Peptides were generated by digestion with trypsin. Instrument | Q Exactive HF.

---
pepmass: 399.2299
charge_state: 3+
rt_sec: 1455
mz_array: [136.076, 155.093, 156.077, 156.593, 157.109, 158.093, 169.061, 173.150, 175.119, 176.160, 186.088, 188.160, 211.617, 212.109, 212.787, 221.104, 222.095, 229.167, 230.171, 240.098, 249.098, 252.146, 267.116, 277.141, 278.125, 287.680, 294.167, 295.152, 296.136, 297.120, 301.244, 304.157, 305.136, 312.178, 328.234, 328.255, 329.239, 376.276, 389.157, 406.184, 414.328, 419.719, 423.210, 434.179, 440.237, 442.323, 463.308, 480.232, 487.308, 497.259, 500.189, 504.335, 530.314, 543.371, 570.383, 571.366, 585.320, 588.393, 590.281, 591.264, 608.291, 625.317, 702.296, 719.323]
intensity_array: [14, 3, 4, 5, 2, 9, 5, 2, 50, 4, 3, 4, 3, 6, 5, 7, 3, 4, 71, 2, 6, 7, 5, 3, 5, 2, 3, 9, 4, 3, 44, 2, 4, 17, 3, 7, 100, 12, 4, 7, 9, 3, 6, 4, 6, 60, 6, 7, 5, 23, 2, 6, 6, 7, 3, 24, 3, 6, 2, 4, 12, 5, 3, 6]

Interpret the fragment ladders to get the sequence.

For precursor m/z 399.2299 and charge 3+: neutral mass 1194.668 Da.

y-ion series, C-terminus onward, starting at 19.018 (water plus a proton):
y1 175.119: +156.101 = R
y2 312.178: +137.059 = H
y3 440.237: +128.059 = Q
y4 497.259: +57.022 = G
y5 625.317: +128.058 = Q
Interval from the last y ion to the full peptide (MH+): 570.36 = a gap of unknown composition

b series read N-terminus first; origin at a proton (1.007):
b1 329.239: +328.232 = V with the terminal +229.16
b2 442.323: +113.084 = L/I
b3 571.366: +129.043 = E

Peptide: [TMT6plex]-VLEQGQHR | calculated mass: 1194.667 Da. Caveat: nothing in these steps tells L from I.

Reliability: very high
Annotation: y1 at 175.12, y2 at 312.18, y2 2+ at 156.59, y3 at 440.24, y4 at 497.26, y5 at 625.32, b1 at 329.24, b2 at 442.32, b3 at 571.37, y1-H2O at 157.11, y1-NH3 at 158.09, y2-H2O at 294.17, y2-NH3 at 295.15, y3-NH3 at 423.21, y3-NH3 2+ at 212.11, y4-NH3 at 480.23, y5-NH3 at 608.29, a1 at 301.24, a2 at 414.33, a3 at 543.37, internal QG at 186.09, intact tag at 230.17